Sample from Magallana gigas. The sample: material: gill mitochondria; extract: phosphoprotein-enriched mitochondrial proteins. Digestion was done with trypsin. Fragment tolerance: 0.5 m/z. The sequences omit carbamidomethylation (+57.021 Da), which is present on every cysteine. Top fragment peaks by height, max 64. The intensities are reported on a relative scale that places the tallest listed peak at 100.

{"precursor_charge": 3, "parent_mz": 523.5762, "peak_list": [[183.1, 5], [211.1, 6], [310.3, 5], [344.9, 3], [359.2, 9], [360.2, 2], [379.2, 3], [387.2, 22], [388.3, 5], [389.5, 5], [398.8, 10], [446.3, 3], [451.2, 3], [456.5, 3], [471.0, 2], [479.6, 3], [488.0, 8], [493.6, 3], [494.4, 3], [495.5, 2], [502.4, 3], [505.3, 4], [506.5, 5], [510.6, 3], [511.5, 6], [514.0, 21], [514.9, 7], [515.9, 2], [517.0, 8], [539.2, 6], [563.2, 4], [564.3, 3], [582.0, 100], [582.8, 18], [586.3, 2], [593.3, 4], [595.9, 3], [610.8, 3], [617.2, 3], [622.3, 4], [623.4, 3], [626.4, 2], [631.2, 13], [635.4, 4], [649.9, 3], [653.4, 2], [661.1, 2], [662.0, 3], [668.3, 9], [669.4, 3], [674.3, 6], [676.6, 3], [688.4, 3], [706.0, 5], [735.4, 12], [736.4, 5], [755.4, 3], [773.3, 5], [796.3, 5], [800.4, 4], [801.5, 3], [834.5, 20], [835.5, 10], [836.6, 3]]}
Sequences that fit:
1) LWTDTGVQECFGR, 0.90
PTMs: only the fixed ones
Formula: C68H101N19O22S
Precursor error: -1.4 ppm
Intensity explained: 15%
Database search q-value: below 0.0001
Species: Magallana gigas
Precursor neutral mass: 1567.707 Da
Residues the ladder does not order: L1-T5, F11-R13
Interpreted peaks:
  379.2 y3
  387.2 b7(2+)
  398.8 y6(2+)
  539.2 y4
  617.2 b5
  668.3 y5
  674.3 b6
  773.3 b7
  796.3 y6